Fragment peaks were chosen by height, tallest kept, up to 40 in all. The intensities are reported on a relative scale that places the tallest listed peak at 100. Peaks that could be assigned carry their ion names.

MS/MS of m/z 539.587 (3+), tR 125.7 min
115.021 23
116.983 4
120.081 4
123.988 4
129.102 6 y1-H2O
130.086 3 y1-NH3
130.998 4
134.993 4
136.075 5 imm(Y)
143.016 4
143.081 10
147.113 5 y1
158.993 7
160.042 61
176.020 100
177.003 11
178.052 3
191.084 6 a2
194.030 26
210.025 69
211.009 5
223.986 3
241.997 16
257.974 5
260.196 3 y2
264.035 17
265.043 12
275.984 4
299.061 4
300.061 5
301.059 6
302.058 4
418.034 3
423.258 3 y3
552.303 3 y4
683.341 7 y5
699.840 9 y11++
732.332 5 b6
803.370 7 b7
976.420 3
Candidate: SMLREDAMMEYLK (90%)
Formula: C68H113N17O22S3
Matched intensity: 13%
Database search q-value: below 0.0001
Precursor neutral mass: 1615.739 Da

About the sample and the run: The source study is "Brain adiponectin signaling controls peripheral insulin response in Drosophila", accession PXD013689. The sample analysed here came from Drosophila melanogaster. Recorded for this sample: material: whole larvae lysate; extract: anti-Myc immunoprecipitation. enzyme=trypsin. Spectra from Q Exactive.